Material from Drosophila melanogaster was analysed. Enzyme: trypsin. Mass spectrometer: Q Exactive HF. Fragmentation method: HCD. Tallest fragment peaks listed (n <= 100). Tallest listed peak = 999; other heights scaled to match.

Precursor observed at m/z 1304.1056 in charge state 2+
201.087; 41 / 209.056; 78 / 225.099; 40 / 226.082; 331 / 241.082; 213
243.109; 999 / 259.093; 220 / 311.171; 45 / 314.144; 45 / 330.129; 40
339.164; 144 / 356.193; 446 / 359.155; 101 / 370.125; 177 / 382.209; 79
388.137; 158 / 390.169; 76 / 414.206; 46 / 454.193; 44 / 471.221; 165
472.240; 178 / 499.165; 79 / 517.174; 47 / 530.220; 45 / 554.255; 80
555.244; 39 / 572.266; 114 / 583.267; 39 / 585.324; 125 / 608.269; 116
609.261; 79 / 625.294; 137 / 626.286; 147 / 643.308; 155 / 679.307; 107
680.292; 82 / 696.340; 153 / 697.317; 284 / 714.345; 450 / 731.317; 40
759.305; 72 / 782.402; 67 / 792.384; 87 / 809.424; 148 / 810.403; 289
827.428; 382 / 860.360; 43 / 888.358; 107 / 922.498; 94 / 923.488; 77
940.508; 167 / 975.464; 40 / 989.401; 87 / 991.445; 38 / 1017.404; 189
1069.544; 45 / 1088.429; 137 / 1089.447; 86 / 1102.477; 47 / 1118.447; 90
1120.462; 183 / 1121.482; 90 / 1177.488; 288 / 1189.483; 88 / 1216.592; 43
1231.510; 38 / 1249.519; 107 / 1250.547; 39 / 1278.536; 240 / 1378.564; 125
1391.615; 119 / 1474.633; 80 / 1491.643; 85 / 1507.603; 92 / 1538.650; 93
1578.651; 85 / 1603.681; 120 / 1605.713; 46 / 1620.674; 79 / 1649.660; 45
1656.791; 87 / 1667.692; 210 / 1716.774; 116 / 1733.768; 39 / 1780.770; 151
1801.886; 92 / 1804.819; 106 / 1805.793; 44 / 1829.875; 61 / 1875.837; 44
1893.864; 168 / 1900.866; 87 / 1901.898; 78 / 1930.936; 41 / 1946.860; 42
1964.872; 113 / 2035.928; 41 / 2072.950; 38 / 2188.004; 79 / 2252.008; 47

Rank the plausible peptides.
{"NQIDTAALIEM[Oxidation]LTGKGEEEEEEAA": 0.99}

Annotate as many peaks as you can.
{"internal-EA": 201.087, "b_2-H2O": 225.099, "b_2-NH3": 226.082, "internal-EE-H2O": 241.082, "b_2": 243.109, "internal-EE": 259.093, "internal-EEA": 330.129, "b_3-NH3": 339.164, "b_3": 356.193, "internal-DTAA": 359.155, "internal-EEE-H2O": 370.125, "internal-EEE": 388.137, "internal-IEM[Oxidation]": 390.169, "b_4-NH3": 454.193, "b_4": 471.221, "internal-EEEE": 517.174, "b_5-H2O": 554.255, "b_5-NH3": 555.244, "b_5": 572.266, "b_6-H2O": 625.294, "b_6-NH3": 626.286, "b_6": 643.308, "b_7-H2O": 696.340, "b_7-NH3": 697.317, "b_7": 714.345, "b_8-H2O": 809.424, "b_8-NH3": 810.403, "b_8": 827.428, "b_9-H2O": 922.498, "b_9-NH3": 923.488, "b_9": 940.508, "b_10": 1069.544, "y_10": 1120.462, "y_11": 1177.488, "b_11": 1216.592, "y_12": 1278.536, "y_13": 1391.615, "y_14": 1538.650, "y_15-H2O": 1649.660, "y_15": 1667.692, "y_16-CH4SO": 1716.774, "y_16": 1780.770, "b_17": 1801.886, "y_17-H2O": 1875.837, "y_17": 1893.864, "b_18": 1930.936, "y_18-H2O": 1946.860, "y_18": 1964.872, "y_19": 2035.928, "y_21-CH4SO": 2188.004, "y_21": 2252.008}

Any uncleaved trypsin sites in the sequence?
Number missed: 1, directly after K15.

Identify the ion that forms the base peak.
At m/z 243.109 the ion is b_2, which denotes the first 2 residues (NQ), charge 1+.

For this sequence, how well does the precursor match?
Error in ppm: +2.3 (calculated m/z 1304.1025).

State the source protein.
Myosin regulatory light chain 2 (Mlc2, P18432), residues 199 to 222 (not unique: other genes encoding it, 1).